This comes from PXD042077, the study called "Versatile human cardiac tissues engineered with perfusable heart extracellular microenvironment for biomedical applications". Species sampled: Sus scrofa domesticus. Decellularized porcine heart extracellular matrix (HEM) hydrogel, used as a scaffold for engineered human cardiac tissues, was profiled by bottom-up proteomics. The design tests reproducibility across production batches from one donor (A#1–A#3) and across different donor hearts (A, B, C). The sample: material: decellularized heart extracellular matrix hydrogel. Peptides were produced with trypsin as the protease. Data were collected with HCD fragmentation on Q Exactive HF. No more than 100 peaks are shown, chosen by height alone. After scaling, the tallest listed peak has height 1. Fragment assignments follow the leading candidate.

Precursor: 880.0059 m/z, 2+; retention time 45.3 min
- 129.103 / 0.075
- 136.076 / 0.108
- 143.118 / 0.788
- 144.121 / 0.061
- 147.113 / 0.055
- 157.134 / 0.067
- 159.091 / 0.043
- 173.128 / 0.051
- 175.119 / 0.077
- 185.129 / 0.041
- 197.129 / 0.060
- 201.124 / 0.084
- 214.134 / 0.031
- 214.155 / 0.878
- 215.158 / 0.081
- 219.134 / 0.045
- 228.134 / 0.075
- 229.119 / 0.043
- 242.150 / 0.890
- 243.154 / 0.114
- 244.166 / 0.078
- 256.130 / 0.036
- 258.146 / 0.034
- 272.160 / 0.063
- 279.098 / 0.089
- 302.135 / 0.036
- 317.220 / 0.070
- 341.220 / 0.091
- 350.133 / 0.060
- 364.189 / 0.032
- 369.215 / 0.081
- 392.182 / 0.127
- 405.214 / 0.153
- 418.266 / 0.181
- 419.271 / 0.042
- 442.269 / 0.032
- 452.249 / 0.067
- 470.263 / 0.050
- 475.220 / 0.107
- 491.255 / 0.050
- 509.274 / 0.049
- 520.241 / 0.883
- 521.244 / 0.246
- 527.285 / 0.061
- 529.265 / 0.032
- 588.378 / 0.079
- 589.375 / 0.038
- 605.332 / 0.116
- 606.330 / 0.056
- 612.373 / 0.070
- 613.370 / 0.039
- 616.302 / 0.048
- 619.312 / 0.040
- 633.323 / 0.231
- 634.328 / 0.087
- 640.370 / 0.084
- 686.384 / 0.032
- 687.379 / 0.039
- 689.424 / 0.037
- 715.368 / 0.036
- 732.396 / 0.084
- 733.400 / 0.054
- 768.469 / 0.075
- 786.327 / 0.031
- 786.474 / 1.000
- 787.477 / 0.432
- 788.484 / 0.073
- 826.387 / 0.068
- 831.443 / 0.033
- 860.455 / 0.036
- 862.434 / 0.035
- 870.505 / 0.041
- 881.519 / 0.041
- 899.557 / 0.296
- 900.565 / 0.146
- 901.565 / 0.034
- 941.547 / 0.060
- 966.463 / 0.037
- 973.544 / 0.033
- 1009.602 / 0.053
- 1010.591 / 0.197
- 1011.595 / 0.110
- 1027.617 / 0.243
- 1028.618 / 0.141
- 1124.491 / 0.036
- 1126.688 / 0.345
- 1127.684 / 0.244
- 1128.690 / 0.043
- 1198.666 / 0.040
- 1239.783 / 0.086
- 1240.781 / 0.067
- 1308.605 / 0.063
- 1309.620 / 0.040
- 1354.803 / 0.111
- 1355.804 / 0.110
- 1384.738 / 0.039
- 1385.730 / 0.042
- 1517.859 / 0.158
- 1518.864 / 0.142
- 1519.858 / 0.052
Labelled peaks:
m/z 147.113: y1 +K
m/z 317.220: y3 +GI
m/z 418.266: y4 +T
m/z 588.378: y6 +GL
m/z 689.424: y7 +T
m/z 786.474: y8 +P
m/z 899.557: y9 +L
m/z 1027.617: y10 +Q
m/z 1126.688: y11 +V
m/z 1239.783: y12 +I
m/z 1354.803: y13 +D
m/z 1517.859: y14 +Y
m/z 242.150: b2 +(cam)-LA
m/z 405.214: b3 +Y
m/z 520.241: b4 +D
m/z 633.323: b5 +I
m/z 732.396: b6 +V
m/z 860.455: b7 +Q
m/z 973.544: b8 +L
m/z 129.103: y1-H2O
m/z 768.469: y8-H2O
m/z 1009.602: y10-H2O
m/z 1010.591: y10-NH3
m/z 143.118: a1
m/z 214.155: a2
m/z 605.332: a5
m/z 201.124: internal DI-CO
m/z 228.134: internal VQ
m/z 229.119: internal DI
m/z 256.130: internal PTG
m/z 272.160: internal TGL
m/z 279.098: internal YD
m/z 341.220: internal IVQ
m/z 350.133: internal AYD
m/z 369.215: internal LPTG
m/z 392.182: internal YDI
m/z 470.263: internal PTGLT
m/z 491.255: internal YDIV
m/z 527.285: internal PTGLTG
m/z 136.076: Imm-Y
m/z 144.121: a1 isotope
m/z 215.158: a2 isotope
m/z 243.154: b2 isotope
m/z 419.271: y4 isotope
m/z 521.244: b4 isotope
m/z 634.328: b5 isotope
m/z 733.400: b6 isotope
m/z 787.477: y8 isotope
m/z 788.484: y8 2nd isotope
m/z 900.565: y9 isotope
m/z 901.565: y9 2nd isotope
m/z 1011.595: y10-NH3 isotope
m/z 1028.618: y10 isotope
m/z 1127.684: y11 isotope
m/z 1128.690: y11 2nd isotope
m/z 1240.781: y12 isotope
m/z 1355.804: y13 isotope
m/z 1518.864: y14 isotope
m/z 1519.858: y14 2nd isotope
Sequences that fit:
1. (cam)-LAYDIVQLPTGLTGIK (75%)